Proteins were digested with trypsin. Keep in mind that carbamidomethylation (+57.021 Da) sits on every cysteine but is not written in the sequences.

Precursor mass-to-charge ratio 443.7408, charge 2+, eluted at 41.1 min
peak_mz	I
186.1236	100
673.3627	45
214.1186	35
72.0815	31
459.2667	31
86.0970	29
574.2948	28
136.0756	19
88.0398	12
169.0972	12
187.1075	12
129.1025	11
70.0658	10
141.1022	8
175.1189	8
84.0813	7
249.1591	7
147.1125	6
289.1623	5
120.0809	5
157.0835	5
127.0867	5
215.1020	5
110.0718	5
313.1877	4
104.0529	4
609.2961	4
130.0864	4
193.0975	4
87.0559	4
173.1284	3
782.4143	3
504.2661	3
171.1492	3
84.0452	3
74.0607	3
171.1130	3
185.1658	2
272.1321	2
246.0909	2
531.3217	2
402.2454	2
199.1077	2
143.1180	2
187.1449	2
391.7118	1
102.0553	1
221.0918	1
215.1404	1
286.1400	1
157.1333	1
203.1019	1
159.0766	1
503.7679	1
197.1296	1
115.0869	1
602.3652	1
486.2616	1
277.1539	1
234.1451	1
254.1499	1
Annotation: y1 (175.12), y3 (289.16), y4 (402.25), y5 (459.27), y6 (574.29), y7 (673.36), b2 (214.12), b3 (313.19), y3-17 (272.13), a1 (87.06), a2 (186.12), int GL-28 (143.12), int GL (171.11), int VD-28 (187.11), int VD (215.10), int DGL (286.14), V immonium (72.08), L/I immonium (86.10), D immonium (88.04)
Rank 1: NVVDGLGGR (confident)
Modified residues: none
Mass error: +0.2 ppm
Cleavages seen: 6 of 8
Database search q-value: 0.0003